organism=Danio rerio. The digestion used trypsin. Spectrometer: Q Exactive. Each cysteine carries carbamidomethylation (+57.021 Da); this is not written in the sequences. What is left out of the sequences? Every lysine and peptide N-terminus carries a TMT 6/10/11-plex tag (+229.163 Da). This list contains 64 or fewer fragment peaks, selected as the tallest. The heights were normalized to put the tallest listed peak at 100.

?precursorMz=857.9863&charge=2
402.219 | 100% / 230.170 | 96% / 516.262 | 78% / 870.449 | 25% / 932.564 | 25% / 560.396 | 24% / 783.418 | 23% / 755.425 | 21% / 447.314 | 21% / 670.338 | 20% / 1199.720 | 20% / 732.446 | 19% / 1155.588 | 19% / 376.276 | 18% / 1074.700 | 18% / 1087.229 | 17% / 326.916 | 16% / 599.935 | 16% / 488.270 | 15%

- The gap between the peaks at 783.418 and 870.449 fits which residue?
  The observed gap, 87.031, agrees with the residue mass of serine (S), 87.032.

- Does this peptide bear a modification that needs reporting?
  Negative.

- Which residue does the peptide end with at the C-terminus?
  Lysine, symbol K.

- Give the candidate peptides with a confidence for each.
  1) GDNPGISIGDIAK	confident

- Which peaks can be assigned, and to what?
  - y_1, 376.276
- y_2, 447.314
- y_3, 560.396
- y_5, 732.446
- y_7, 932.564
- y_10, 1199.720
- b_2, 402.219
- b_3, 516.262
- b_5, 670.338
- b_6, 783.418
- b_7, 870.449
- b_10, 1155.588
- a_3, 488.270
- a_6, 755.425
- tag ion, 230.170